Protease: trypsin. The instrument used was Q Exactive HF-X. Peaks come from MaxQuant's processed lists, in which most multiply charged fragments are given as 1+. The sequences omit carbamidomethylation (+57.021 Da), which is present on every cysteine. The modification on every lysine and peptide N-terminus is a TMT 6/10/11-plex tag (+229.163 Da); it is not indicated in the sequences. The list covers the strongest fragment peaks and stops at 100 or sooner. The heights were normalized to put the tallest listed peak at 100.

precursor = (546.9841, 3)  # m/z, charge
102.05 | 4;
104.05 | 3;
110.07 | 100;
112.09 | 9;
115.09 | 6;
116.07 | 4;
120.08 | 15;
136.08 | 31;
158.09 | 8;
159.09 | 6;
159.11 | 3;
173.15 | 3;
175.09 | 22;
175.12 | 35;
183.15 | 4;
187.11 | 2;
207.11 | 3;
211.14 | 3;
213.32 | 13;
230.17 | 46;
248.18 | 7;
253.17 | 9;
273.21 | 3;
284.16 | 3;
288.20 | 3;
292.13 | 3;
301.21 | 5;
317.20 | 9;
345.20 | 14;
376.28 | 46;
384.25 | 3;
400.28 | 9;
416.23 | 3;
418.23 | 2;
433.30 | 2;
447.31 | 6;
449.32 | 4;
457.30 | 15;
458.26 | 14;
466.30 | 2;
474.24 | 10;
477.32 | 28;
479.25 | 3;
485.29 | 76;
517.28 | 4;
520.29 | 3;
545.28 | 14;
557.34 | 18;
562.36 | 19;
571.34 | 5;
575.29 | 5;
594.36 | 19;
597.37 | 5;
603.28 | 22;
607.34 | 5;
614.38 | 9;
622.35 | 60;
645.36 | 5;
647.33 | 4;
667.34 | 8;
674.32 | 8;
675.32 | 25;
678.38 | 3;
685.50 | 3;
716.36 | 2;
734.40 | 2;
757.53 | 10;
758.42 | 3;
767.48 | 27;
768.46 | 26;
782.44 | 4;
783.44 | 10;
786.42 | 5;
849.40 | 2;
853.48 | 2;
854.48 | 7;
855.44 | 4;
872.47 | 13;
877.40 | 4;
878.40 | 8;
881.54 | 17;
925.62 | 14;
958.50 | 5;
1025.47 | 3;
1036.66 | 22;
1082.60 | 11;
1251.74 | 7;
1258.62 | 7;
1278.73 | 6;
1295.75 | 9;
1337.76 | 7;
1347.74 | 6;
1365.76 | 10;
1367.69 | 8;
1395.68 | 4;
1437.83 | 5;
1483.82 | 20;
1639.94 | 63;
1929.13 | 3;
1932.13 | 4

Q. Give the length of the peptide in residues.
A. 12 residues long.

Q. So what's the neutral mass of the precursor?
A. The expression (m/z − 1.00728) × 3 evaluates to 1637.930 Da.

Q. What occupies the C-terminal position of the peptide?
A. Arginine (R)

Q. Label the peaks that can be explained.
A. 175.12 (y1), 557.34 (y5), 767.48 (y7), 384.25 (y7^2), 1036.66 (y9), 345.20 (b1), 474.24 (b2), 603.28 (b3), 716.36 (b4), 872.47 (b5), 1082.60 (b7), 1278.73 (b9), 1365.76 (b10), 158.09 (y1-17), 855.44 (b5-17), 1347.74 (b10-18), 317.20 (a1), 575.29 (a3), 1337.76 (a10), 102.05 (imm. E), 112.09 (imm. R-17), 230.17 (intact tag)

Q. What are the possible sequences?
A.
* DEELRPLPVSVR	99%

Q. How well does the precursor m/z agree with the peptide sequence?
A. We calculate m/z 546.9841, so the error is +0.1 ppm.

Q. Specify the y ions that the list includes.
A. y1, y5, y7 and y9.